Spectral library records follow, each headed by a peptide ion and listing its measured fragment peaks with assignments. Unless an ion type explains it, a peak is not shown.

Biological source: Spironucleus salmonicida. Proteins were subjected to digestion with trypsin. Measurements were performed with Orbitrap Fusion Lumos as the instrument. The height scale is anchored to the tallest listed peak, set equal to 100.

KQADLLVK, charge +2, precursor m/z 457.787
<pre>
	(129.102, 100) = y1-H2O
	(130.086, 16) = y1-NH3
	(147.112, 49) = y1
	(240.133, 11) = b2-NH3
	(246.180, 16) = y2
	(359.264, 13) = y3
	(428.213, 12) = QADL internal
	(449.273, 12) = p-NH3(2+)
	(658.412, 46) = y6
	(669.390, 37) = b6
	(786.471, 18) = y7
</pre>
Conf.: almost certain

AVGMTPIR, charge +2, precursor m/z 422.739
<pre>
	(143.117, 58) = a2
	(171.112, 18) = b2
	(175.118, 13) = y1
	(228.133, 5) = b3
	(368.227, 7) = y3-NH3
	(385.253, 8) = y3
	(486.302, 13) = y4
	(674.360, 100) = y6
</pre>
Conf.: almost certain

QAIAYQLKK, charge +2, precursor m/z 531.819
<pre>
	(129.102, 28) = y1-H2O
	(136.075, 7) = imm(Y)
	(147.112, 6) = y1
	(172.108, 20) = a2
	(182.092, 17) = b2-H2O
	(183.076, 7) = b2-NH3
	(200.102, 22) = b2
	(242.186, 6) = LK internal
	(257.197, 6) = y2-H2O
	(275.206, 10) = y2
	(292.128, 6) = YQ internal
	(295.175, 5) = b3-H2O
	(296.160, 40) = b3-NH3
	(313.187, 14) = b3
	(363.165, 16) = AYQ internal
	(366.213, 6) = b4-H2O
	(367.197, 9) = b4-NH3
	(375.726, 6) = y6(2+)
	(388.291, 19) = y3
	(432.270, 7) = y7(2+)
	(476.250, 9) = IAYQ internal
	(499.320, 6) = y4-NH3
	(516.350, 10) = y4
	(522.812, 95) = p-H2O(2+)
	(523.309, 100) = p-NH3(2+)
	(529.276, 8) = b5-H2O
	(657.331, 32) = b6-H2O
	(679.410, 71) = y5
	(750.448, 92) = y6
	(770.418, 19) = b7-H2O
	(863.534, 59) = y7
	(934.568, 17) = y8
</pre>
Conf.: almost certain

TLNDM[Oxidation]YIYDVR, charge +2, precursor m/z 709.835
<pre>
	(136.075, 6) = imm(Y)
	(175.118, 11) = y1
	(187.143, 96) = a2
	(215.137, 8) = b2
	(274.185, 100) = y2
	(377.109, 13) = NDM[Oxidation] internal
	(389.213, 15) = y3
	(552.274, 45) = y4
	(665.357, 40) = y5
	(828.419, 51) = y6
	(911.462, 32) = y7-CH4SO
	(1026.484, 16) = y8-CH4SO
	(1090.483, 14) = y8
	(1140.523, 32) = y9-CH4SO
	(1204.529, 51) = y9
</pre>
Conf.: almost certain

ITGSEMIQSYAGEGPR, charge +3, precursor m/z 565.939
<pre>
	(136.075, 36) = imm(Y)
	(175.118, 8) = y1
	(215.139, 10) = b2
	(312.166, 10) = y3-NH3
	(329.191, 29) = y3
	(405.142, 10) = GSEM internal
	(515.253, 81) = y5
	(586.292, 88) = y6
	(601.261, 14) = b6-H2O
	(619.272, 51) = b6
	(714.353, 11) = b7-H2O
	(732.359, 12) = b7
	(749.357, 47) = y7
	(836.387, 100) = y8
	(946.433, 11) = y9-H2O
	(947.446, 18) = b9
	(964.444, 38) = y9
</pre>
Conf.: almost certain

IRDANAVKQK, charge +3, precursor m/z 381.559
<pre>
	(129.102, 23) = y1-H2O
	(257.160, 15) = y2-H2O
	(258.144, 7) = y2-NH3
	(287.188, 8) = y5(2+)
	(385.218, 30) = b3
	(403.265, 33) = y3
	(428.259, 9) = a4
	(456.255, 28) = b4
	(502.333, 35) = y4
	(542.303, 11) = a5
	(570.299, 100) = b5
	(573.368, 10) = y5
	(613.342, 44) = a6
	(641.334, 61) = b6
	(712.405, 14) = a7
	(740.404, 26) = b7
</pre>
Conf.: almost certain